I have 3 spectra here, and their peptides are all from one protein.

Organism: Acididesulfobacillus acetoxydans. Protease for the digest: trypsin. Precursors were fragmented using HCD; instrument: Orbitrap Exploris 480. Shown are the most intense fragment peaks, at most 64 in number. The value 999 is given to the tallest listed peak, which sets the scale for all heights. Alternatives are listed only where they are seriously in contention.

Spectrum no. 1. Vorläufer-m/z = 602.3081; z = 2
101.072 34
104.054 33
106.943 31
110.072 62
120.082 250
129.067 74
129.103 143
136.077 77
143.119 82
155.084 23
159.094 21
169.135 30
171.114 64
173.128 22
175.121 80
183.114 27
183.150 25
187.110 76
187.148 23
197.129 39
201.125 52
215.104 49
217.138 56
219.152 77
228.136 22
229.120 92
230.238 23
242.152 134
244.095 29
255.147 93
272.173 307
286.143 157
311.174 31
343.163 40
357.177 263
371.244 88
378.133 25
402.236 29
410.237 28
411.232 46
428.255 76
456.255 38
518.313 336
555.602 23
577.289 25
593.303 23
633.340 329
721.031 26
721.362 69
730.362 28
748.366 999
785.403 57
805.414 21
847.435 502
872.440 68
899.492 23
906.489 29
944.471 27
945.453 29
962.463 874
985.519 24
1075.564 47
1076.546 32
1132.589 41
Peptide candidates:
1) AGLDVDDFVPR, 99%
Explained peaks: 101.072 (a2+) | 120.082 (immonium F) | 129.067 (b2+) | 143.119 (internal-GL-CO) | 169.135 (internal-VP-CO) | 171.114 (internal-GL) | 175.121 (y1+) | 187.110 (internal-DV-CO) | 197.129 (internal-VP) | 201.125 (internal-LD-CO) | 215.104 (internal-DV) | 229.120 (internal-LD) | 242.152 (b3+) | 255.147 (y2-NH3+) | 272.173 (y2+) | 286.143 (internal-GLD) | 357.177 (b4+) | 371.244 (y3+) | 378.133 (internal-DDF) | 518.313 (y4+) | 593.303 (precursor-H2O++) | 633.340 (y5+) | 730.362 (y6-H2O+) | 748.366 (y6+) | 847.435 (y7+) | 962.463 (y8+)

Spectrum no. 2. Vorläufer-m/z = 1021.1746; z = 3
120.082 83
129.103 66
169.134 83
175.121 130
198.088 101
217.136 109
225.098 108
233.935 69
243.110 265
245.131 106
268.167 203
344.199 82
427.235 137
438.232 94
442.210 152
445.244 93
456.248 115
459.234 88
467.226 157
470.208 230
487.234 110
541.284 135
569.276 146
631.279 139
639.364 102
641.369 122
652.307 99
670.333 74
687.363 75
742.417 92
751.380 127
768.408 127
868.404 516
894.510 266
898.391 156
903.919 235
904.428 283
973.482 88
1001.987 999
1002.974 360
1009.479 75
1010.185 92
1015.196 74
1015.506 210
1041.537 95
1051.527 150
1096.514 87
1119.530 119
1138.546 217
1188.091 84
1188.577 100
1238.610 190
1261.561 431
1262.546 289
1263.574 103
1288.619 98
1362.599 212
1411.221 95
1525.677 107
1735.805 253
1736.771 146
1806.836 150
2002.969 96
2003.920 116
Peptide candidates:
1) QNPFVTVSSVPVAPLYTPEHSAGTDYER, 99%
Explained peaks: 120.082 (immonium F) | 175.121 (y1+) | 217.136 (internal-PF-CO) | 225.098 (b2-H2O+) | 243.110 (b2+) | 245.131 (internal-PF) | 268.167 (internal-PVA) | 344.199 (internal-PFV) | 467.226 (y3+) | 470.208 (b4-NH3+) | 487.234 (b4+) | 569.276 (b5-NH3+) | 631.279 (y11++) | 641.369 (internal-PVAPLY) | 670.333 (b6-NH3+) | 687.363 (b6+) | 768.408 (b7-H2O+) | 868.404 (y15++) | 898.391 (y8+) | 903.919 (y16++) | 904.428 (y16++ M+1) | 1001.987 (y18++) | 1015.506 (precursor-NH3+++) | 1041.537 (b10-H2O+) | 1051.527 (y19++) | 1138.546 (y21++) | 1188.091 (y22++) | 1238.610 (y23++) | 1261.561 (y11+) | 1362.599 (y12+) | 1525.677 (y13+) | 1735.805 (y15+) | 1806.836 (y16+) | 2002.969 (y18+)

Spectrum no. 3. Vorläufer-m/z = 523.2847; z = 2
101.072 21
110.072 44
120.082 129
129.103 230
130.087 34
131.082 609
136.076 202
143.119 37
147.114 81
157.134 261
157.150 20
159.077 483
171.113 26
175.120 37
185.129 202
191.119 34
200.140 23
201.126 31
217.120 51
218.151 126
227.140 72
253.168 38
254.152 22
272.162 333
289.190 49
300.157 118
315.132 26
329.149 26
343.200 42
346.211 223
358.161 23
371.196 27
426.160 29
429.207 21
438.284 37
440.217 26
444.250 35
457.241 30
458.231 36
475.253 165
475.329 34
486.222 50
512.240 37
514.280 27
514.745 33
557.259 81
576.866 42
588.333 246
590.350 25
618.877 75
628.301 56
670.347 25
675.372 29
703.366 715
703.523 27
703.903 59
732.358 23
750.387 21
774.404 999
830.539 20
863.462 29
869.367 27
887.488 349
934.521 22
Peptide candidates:
1) SALADLEGAAK, 99%
Explained peaks: 129.103 (y1-H2O+) | 130.087 (y1-NH3+) | 131.082 (a2+) | 147.114 (y1+) | 157.134 (internal-AL-CO) | 159.077 (b2+) | 185.129 (internal-AL) | 200.140 (y2-H2O+) | 201.126 (y2-NH3+) | 218.151 (y2+) | 254.152 (b3-H2O+) | 272.162 (b3+) | 289.190 (y3+) | 300.157 (internal-LAD) | 329.149 (internal-EGAA) | 343.200 (b4+) | 346.211 (y4+) | 358.161 (internal-DLE) | 371.196 (internal-ALAD) | 440.217 (b5-H2O+) | 444.250 (y9++) | 457.241 (y5-H2O+) | 458.231 (b5+) | 475.253 (y5+) | 514.280 (precursor-H2O++) | 588.333 (y6+) | 703.366 (y7+) | 774.404 (y8+) | 887.488 (y9+)

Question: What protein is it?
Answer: Methylmalonyl-CoA mutase (DEACI_1922, A0A8S0W337).

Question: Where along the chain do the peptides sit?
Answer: QNPFVTVSSVPVAPLYTPEHSAGTDYER (20-47), AGLDVDDFVPR (260-270), SALADLEGAAK (497-507).

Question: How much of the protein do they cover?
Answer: 9% of the sequence (50 out of 546 residues).